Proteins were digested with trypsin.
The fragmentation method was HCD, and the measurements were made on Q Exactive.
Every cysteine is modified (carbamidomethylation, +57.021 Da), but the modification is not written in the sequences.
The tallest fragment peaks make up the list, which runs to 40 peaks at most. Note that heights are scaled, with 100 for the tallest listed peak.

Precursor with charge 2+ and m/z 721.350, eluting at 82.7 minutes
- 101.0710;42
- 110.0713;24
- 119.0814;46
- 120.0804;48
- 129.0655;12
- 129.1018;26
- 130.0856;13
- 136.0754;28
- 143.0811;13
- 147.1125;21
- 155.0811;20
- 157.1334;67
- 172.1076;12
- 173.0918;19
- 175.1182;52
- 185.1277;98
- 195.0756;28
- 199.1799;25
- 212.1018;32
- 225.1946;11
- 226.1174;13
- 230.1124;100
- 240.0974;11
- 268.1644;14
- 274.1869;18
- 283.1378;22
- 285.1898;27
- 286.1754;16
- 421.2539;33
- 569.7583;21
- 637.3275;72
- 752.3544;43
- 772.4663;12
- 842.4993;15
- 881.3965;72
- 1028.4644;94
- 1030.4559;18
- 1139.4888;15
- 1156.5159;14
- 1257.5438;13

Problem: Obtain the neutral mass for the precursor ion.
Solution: Evaluating 2 × (m/z − 1.00728) gives 1440.685 Da.

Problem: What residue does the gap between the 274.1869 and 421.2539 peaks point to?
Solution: The two peaks differ by 147.0670; this matches phenylalanine (F), residue mass 147.0684.

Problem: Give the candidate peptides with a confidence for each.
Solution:
#1 LATQFEDSEFVR (0.99)

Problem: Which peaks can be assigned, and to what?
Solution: 175.1182 y1 | 274.1869 y2 | 421.2539 y3 | 637.3275 y5 | 752.3544 y6 | 881.3965 y7 | 1028.4644 y8 | 1156.5159 y9 | 185.1277 b2 | 286.1754 b3 | 1139.4888 y9-NH3 | 569.7583 y9-H2O²⁺ | 268.1644 b3-H2O | 157.1334 a2 | 155.0811 internal-AT-H2O | 173.0918 internal-AT | 212.1018 internal-TQ-H2O | 230.1124 internal-TQ | 101.0710 Q immonium | 120.0804 F immonium

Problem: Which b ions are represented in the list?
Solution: b2 and b3.